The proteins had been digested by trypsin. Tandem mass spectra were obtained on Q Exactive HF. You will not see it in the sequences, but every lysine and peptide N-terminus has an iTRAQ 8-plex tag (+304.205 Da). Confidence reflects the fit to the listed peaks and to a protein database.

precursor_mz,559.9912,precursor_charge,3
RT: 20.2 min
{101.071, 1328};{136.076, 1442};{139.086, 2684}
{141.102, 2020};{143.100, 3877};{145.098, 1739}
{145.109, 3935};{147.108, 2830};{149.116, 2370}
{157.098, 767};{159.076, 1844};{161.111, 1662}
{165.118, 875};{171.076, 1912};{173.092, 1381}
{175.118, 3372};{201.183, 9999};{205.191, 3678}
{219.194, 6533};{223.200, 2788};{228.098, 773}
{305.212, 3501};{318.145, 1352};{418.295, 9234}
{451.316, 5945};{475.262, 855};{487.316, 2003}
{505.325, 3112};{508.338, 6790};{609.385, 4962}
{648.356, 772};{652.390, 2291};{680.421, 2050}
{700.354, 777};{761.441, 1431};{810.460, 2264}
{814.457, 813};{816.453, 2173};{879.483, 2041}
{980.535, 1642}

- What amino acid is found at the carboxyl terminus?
  It is lysine (K).

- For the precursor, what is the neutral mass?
  M = (m/z − 1.00728) × 3 = 1676.952 Da.

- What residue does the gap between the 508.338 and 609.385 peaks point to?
  Observed difference: 101.047. Matching residue: threonine (T). Residue mass: 101.048.

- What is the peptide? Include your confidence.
  ISFTGSTATGK, probability 0.99

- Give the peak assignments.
  451.316 = y1, 508.338 = y2, 609.385 = y3, 680.421 = y4, 418.295 = b1, 505.325 = b2, 652.390 = b3, 810.460 = b5, 487.316 = b2-H2O, 879.483 = b6-H2O, 980.535 = b7-H2O, 305.212 = whole tag

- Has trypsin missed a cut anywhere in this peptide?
  There are none.

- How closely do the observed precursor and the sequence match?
  The error is -2.4 ppm, given a calculated m/z of 559.9926.